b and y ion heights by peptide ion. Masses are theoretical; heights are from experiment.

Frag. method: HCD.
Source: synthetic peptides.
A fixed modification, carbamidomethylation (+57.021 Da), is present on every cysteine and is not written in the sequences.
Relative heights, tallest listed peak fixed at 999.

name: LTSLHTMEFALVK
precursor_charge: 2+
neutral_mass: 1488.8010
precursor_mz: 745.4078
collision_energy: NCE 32
mz_values: [147.11, 215.14, 246.18, 302.17, 359.27, 415.26, 430.30, 457.23, 530.76, 538.28, 552.31, 566.28, 577.37, 594.83, 622.82, 638.34, 653.36, 688.87, 706.41, 784.40, 837.45, 913.44, 938.50, 1060.51, 1075.56, 1131.55, 1244.63, 1275.68, 1343.70, 1376.72]
intensity_values: [999, 247, 771, 150, 220, 32, 183, 61, 126, 743, 274, 200, 217, 97, 30, 348, 198, 324, 163, 110, 398, 306, 832, 357, 633, 968, 382, 181, 110, 29]
ann: ["y1", "b2", "y2", "b3", "y3", "b4", "y4", "b8^2", "b9^2", "y9^2", "b5", "b10^2", "y5", "y10^2", "b11^2", "y11^2", "b6", "y12^2", "y6", "b7", "y7", "b8", "y8", "b9", "y9", "b10", "b11", "y11", "b12", "y12"]

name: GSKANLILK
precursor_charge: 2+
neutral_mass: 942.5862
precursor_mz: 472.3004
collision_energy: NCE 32
mz_values: [145.06, 147.11, 260.20, 273.16, 286.16, 342.71, 344.19, 373.28, 400.27, 443.79, 458.24, 486.36, 571.32, 600.41, 671.45, 684.40, 797.49, 799.54]
intensity_values: [98, 756, 706, 40, 25, 16, 124, 130, 424, 221, 106, 68, 544, 258, 999, 345, 86, 175]
ann: ["b2", "y1", "y2", "b3", "b6^2", "b7^2", "b4", "y3", "y7^2", "y8^2", "b5", "y4", "b6", "y5", "y6", "b7", "b8", "y7"]

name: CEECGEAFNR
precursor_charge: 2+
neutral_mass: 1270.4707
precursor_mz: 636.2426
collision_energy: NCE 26
mz_values: [175.12, 289.16, 290.08, 419.12, 427.18, 436.23, 491.71, 507.27, 556.23, 579.15, 693.33, 765.22, 853.36, 982.40, 1097.37, 1111.45]
intensity_values: [67, 178, 656, 412, 50, 234, 35, 378, 7, 100, 642, 63, 755, 999, 6, 100]
ann: ["y1", "y2", "b2", "b3", "y7^2", "y3", "y8^2", "y4", "y9^2", "b4", "y6", "b6", "y7", "y8", "b9", "y9"]

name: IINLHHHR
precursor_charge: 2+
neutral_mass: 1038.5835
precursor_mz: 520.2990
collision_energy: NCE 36
mz_values: [175.12, 227.18, 293.65, 312.18, 341.22, 350.19, 407.21, 449.24, 463.76, 586.30, 699.38, 813.42]
intensity_values: [759, 125, 297, 418, 276, 78, 248, 743, 229, 466, 132, 999]
ann: ["y1", "b2", "y4^2", "y2", "b3", "y5^2", "y6^2", "y3", "y7^2", "y4", "y5", "y6"]

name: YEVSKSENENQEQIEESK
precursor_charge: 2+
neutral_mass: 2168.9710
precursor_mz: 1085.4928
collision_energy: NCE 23
mz_values: [234.14, 293.11, 363.19, 392.18, 479.21, 492.23, 605.31, 607.31, 694.34, 733.37, 823.38, 846.39, 862.42, 889.91, 937.43, 939.44, 968.92, 990.47, 1012.44, 1066.47, 1104.52, 1233.56, 1347.60, 1563.68, 1678.76]
intensity_values: [470, 93, 395, 105, 101, 545, 291, 428, 131, 314, 299, 250, 307, 759, 97, 999, 161, 119, 452, 283, 373, 112, 315, 307, 152]
ann: ["y2", "b2", "y3", "b3", "b4", "y4", "y5", "b5", "b6", "y6", "b7", "y14^2", "y7", "y15^2", "b8", "y16^2", "b16^2", "y8", "b17^2", "b9", "y9", "y10", "y11", "y13", "b14"]

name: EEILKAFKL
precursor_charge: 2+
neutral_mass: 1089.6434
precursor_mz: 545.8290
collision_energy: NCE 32
mz_values: [132.10, 259.09, 260.20, 303.70, 360.24, 372.18, 407.27, 416.79, 478.30, 480.28, 481.31, 485.26, 606.40, 613.36, 684.39, 719.48, 831.46, 832.57, 959.56, 961.61]
intensity_values: [219, 999, 486, 33, 92, 266, 157, 143, 330, 297, 52, 63, 664, 21, 197, 682, 110, 416, 91, 57]
ann: ["y1", "b2", "y2", "y5^2", "y6^2", "b3", "y3", "y7^2", "y4", "b8^2", "y8^2", "b4", "y5", "b5", "b6", "y6", "b7", "y7", "b8", "y8"]